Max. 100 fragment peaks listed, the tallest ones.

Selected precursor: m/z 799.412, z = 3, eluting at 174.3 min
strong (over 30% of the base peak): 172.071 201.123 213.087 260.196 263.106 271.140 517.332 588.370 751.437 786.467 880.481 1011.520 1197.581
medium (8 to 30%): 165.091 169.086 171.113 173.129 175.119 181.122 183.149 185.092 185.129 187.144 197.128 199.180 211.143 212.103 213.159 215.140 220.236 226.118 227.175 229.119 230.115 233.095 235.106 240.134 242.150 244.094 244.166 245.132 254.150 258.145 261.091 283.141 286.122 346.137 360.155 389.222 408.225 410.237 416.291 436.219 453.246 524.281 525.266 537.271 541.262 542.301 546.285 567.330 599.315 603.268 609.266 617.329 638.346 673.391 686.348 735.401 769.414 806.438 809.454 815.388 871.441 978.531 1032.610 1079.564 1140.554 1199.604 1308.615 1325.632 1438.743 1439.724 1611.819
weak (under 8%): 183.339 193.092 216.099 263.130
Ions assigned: 171.113: internal VA, 172.071: b2, 173.129: internal SL-CO, 185.129: internal AL, 199.180: internal LI-CO, 201.123: internal SL, 212.103: internal ATG-H2O, 213.159: internal VL, 227.175: internal LI, 230.115: internal ATG, 233.095: internal MT, 235.106: internal YA, 240.134: internal VAS-H2O, 242.150: internal LQ, 245.132: internal IM, 258.145: internal VAS, 260.196: y2, 261.091: internal EM, 271.140: b3, 416.291: y4, 517.332: y5, 524.281: b6-H2O, 525.266: b6-NH3, 542.301: b6, 588.370: y6, 638.346: b7-NH3, 751.437: y7, 871.441: y16^2+, 880.481: y8, 1011.520: y9, 1140.554: y10, 1197.581: y11, 1308.615: y12-NH3, 1325.632: y12, 1438.743: y13
Interpretation: GNVASLIMTALQGEMEYATGVLK
Conf.: 0.99
Modified residues: none; Elemental formula: C104H174N26O34S2; Bonds covered: 15 of 22; Protein: Plexin-A1 (Plxna1, P70206)

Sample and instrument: The sample was sourced from Mus musculus. Whole brain lysed in RIPA, reduced, alkylated, chloroform/methanol precipitated, LysC/trypsin digested, C18 desalted; nanoLC (nanoACQUITY C18, 180 min gradient) on Q Exactive Plus, data-dependent top-20 HCD, label-free quantification. Experimental condition: material: whole brain; genotype: wild type (Grb2 fl/fl control). Digest: trypsin. MS instrument: Q Exactive Plus | fragmentation: HCD.